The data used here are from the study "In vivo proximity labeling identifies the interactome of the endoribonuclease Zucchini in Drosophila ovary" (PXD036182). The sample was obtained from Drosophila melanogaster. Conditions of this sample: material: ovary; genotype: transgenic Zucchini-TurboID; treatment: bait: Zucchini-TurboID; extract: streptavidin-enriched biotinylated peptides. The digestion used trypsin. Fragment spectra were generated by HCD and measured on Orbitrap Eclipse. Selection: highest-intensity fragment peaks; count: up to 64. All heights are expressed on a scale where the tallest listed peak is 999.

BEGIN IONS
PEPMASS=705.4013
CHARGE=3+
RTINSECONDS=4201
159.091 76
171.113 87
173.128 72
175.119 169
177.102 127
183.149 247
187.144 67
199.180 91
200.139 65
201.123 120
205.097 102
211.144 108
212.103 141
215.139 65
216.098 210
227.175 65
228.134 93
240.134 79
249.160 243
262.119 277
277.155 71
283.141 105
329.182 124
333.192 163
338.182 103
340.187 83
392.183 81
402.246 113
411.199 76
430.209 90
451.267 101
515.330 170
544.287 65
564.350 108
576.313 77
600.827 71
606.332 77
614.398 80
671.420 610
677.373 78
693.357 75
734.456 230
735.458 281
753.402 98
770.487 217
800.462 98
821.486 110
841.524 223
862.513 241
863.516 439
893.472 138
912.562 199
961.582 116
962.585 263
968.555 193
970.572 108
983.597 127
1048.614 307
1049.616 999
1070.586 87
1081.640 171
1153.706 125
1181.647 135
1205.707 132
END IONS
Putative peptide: PLENFTMKGLAAAVGVLGVAR, 99%
PTMs: none
Elemental formula: C95H160N26O26S
Calculated mass: 2113.1718 Da
Precursor mass error: +4.9 ppm
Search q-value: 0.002
Taxon: Drosophila melanogaster
Precursor neutral mass: 2113.182 Da
Residues whose order the peaks leave open: P1-L2, N4-K8, G9-L10, G18-A20
Peak identities: y1 175.119, a2 183.149, b2 211.144, int(AVG) 228.134, b3 340.187, y4 402.246, y5 515.330, y6 614.398, y7 671.420, y8 770.487, y9 841.524, y10 912.562, y11 983.597, y13 1153.706